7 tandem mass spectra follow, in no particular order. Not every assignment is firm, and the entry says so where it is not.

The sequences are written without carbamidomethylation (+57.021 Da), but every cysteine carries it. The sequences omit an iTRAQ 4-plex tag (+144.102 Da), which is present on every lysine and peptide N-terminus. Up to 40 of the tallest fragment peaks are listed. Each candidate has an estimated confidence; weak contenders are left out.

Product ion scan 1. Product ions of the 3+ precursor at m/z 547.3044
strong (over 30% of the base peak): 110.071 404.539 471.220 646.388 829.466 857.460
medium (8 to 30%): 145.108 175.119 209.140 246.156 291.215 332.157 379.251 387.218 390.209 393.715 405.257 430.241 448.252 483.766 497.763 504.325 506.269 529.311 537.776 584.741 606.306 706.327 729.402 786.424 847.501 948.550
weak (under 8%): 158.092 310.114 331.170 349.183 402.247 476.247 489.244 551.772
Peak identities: {"imm H": 110.071, "whole tag": 145.108, "y1-NH3": 158.092, "y1": 175.119, "y3-H2O": 331.170, "y3-NH3": 332.157, "y3": 349.183, "b6++": 393.715, "y4-H2O": 430.241, "y4": 448.252, "b8++": 497.763, "y5-H2O": 529.311, "y6": 646.388, "b5": 729.402, "b6": 786.424, "a7": 829.466, "b7": 857.460}
Ranking:
1. RLAEDGAHVVVSSR | 99%
Share of listed intensity explained: 59%

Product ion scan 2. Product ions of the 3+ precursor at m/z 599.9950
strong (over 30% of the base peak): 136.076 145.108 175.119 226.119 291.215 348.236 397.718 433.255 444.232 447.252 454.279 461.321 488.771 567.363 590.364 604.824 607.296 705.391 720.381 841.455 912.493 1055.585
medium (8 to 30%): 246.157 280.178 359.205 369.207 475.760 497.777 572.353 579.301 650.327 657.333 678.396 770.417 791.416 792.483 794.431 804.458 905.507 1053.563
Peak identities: {"imm Y": 136.076, "whole tag": 145.108, "y1": 291.215, "b3": 444.232, "y2": 454.279, "y3": 567.363, "a4": 579.301, "b4": 607.296, "y4-NH3": 678.396, "b5": 720.381, "y12++": 770.417, "b6": 791.416}
Ranking:
1. NNAYLAQSPQLYK | 99%
Share of listed intensity explained: 33%

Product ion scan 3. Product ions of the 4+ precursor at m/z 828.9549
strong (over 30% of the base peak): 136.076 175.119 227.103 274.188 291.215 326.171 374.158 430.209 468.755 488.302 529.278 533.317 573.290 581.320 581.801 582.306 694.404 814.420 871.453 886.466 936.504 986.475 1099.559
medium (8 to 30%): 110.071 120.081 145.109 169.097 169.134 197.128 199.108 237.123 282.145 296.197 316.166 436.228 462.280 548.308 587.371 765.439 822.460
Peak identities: {"imm H": 110.071, "imm F": 120.081, "whole tag": 145.109, "y1-NH3": 274.188, "y1": 291.215, "int. PAF": 316.166, "int. PAFN": 430.209, "y8++": 436.228, "y3": 462.280, "int. PAFNV": 529.278, "y4": 533.317, "y8": 871.453}
Ranking:
1. HIAQLAGNSDLILPVPAFNVINGGSHAGNK | 60%

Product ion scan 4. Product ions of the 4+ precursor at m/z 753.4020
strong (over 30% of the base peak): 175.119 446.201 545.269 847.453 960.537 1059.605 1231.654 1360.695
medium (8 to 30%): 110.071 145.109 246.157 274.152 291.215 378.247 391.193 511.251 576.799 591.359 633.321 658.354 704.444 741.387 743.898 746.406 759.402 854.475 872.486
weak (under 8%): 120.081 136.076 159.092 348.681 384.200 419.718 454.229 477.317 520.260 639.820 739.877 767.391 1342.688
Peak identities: {"imm H": 110.071, "whole tag": 145.109, "y1": 291.215, "b6++": 348.681, "y2": 378.247, "b7++": 384.200, "b8++": 419.718, "b9-H2O++": 454.229, "y3": 477.317, "b10-H2O++": 511.251, "b10++": 520.260, "b11++": 576.799, "y4": 591.359, "b13-H2O++": 639.820, "y5": 704.444, "b15-H2O++": 739.877, "b7": 767.391}
Ranking:
1. AGHQSAAASNLSGLSLQEAQQILNVSK | 90%
Share of listed intensity explained: 24%

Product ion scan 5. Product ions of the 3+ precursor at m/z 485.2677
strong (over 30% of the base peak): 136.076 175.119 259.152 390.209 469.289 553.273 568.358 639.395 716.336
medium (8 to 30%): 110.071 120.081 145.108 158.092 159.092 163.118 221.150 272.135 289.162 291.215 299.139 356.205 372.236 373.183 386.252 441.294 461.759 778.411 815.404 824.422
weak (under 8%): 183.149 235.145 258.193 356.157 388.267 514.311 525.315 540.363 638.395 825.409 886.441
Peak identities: {"imm Y": 136.076, "whole tag": 145.108, "y1-NH3": 158.092, "y1": 175.119, "b1": 259.152, "y2-NH3": 272.135, "y2": 289.162, "b2": 356.205, "y3-NH3": 373.183, "y3": 390.209, "a3": 441.294, "b3": 469.289, "a4": 540.363, "y4": 553.273, "b4": 568.358, "b5": 639.395, "y5": 716.336, "y6": 815.404, "y7": 886.441}
Ranking:
1. NPLVAVYYTNR | 99%
Share of listed intensity explained: 73%

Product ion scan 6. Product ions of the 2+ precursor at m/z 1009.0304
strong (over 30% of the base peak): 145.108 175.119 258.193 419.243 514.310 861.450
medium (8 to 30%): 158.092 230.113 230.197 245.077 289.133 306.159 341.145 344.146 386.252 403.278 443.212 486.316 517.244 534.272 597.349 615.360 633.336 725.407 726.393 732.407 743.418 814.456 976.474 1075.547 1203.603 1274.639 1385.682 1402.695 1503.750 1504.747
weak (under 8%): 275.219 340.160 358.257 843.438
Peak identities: {"whole tag": 145.108, "y1-NH3": 158.092, "y1": 175.119, "int. QT": 230.113, "a1": 230.197, "int. DE": 245.077, "b1": 258.193, "y2-NH3": 289.133, "y2": 306.159, "int. VDE": 344.146, "a2": 358.257, "b2": 386.252, "y3": 419.243, "int. VDEV": 443.212, "a3": 486.316, "b3": 514.310, "y4-NH3": 517.244, "y4": 534.272, "b4-H2O": 597.349, "b4": 615.360, "y5": 633.336, "b5-H2O": 725.407, "b5-NH3": 726.393, "y6": 732.407, "b5": 743.418, "b6": 814.456, "y7-H2O": 843.438, "y7": 861.450, "y8": 976.474, "y9": 1075.547, "y10": 1203.603, "y11": 1274.639, "y12-NH3": 1385.682, "y12": 1402.695, "y13": 1503.750, "y13 M+1": 1504.747}
Ranking:
1. LQQTQAQVDEVVDIMR | 99%
Share of listed intensity explained: 94%

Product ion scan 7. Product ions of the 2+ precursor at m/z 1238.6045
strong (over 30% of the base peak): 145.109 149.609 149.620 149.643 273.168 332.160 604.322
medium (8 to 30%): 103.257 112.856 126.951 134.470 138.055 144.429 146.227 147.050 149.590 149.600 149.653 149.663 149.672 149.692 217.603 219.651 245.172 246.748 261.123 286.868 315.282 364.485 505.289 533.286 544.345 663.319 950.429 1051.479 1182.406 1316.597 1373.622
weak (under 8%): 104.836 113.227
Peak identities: {"whole tag": 145.109, "a1": 245.172, "b1": 273.168, "int. PYA": 332.160, "a3": 505.289, "b3": 533.286, "b4": 604.322, "y6": 663.319, "y9": 950.429, "y10": 1051.479, "y12": 1316.597, "y13": 1373.622}
Ranking:
1. QPYAVSELAGHQTSAESWGTGR | 90%
Share of listed intensity explained: 46%

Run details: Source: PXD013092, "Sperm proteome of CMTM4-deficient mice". The sample derives from Mus musculus. The sample: material: sperm; itraq mix: Cmtm4 knockout and wild type. The protease here was trypsin. Instrument: Q Exactive.